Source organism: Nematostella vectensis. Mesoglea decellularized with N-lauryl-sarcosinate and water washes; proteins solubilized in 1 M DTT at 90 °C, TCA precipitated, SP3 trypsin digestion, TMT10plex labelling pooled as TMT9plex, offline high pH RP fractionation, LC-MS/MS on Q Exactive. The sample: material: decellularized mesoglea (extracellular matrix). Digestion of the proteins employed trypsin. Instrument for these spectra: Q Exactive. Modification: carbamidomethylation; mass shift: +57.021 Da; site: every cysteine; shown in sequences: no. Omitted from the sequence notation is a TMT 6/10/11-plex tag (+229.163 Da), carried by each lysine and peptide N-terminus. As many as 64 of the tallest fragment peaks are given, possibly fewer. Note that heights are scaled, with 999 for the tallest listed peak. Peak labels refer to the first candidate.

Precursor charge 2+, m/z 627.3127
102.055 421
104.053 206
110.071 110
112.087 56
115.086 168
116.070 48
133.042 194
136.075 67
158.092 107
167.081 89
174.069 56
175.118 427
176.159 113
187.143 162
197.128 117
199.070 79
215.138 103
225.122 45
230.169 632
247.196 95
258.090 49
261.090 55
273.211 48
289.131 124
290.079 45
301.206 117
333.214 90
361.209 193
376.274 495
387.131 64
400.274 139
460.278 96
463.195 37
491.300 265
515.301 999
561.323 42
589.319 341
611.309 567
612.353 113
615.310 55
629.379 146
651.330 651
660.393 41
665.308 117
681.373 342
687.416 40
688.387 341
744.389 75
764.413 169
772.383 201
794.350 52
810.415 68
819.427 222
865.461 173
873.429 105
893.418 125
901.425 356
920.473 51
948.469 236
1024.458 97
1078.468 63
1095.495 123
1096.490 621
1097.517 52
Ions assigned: 102.055 = Imm-E; 104.053 = Imm-M; 112.087 = Imm-R-NH3; 158.092 = y1-NH3; 175.118 = y1; 230.169 = tag ion; 289.131 = y2-NH3; 333.214 = a1; 361.209 = b1; 460.278 = b2; 561.323 = a3; 589.319 = b3; 660.393 = a4; 665.308 = y5; 688.387 = b4; 794.350 = y6; 819.427 = b5; 893.418 = y7; 920.473 = a6; 948.469 = b6
What it could be:
1. MVEVMEMR - 99%
Modifications: only the fixed ones
Chemical formula: C49[13C]4H93N12[15N]O15S3
Theoretical neutral mass: 1252.6181 Da
Mass error: -5.8 ppm
Bond coverage: 7 of 7
Observed mass: 1252.611 Da
Specificity: one end was not made by the enzyme
Order not fixed by the main ion series: none